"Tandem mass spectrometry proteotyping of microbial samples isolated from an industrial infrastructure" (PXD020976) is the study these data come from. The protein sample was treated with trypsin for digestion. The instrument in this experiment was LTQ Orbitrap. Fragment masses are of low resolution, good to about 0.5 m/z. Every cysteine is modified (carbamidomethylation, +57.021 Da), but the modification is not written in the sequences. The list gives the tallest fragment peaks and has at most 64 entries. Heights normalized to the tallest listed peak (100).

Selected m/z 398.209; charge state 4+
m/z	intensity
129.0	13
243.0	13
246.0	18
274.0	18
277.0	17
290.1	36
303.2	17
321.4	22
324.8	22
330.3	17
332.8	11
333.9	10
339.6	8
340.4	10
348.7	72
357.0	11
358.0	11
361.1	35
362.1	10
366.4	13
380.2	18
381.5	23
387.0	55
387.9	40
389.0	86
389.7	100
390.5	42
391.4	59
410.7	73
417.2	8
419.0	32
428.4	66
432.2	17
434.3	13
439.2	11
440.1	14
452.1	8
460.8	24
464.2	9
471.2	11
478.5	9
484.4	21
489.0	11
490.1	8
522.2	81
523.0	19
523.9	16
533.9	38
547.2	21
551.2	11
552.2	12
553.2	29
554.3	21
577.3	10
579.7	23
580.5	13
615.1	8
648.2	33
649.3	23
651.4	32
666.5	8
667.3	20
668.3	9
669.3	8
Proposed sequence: NREHKPLPADAADR (almost certain, 98%)
PTMs: none | Theoretical neutral mass: 1588.8070 Da | Bonds covered: 4 of 13 | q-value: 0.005 | Order taken from the database: N1-A9, D13-R14
Interpreted peaks: 290.1 is y2, 348.7 is b9³⁺, 361.1 is y3, 362.1 is y3 M+1, 387.0 is b10³⁺, 410.7 is b11³⁺, 432.2 is y4, 522.2 is b9²⁺, 547.2 is y5, 579.7 is b10²⁺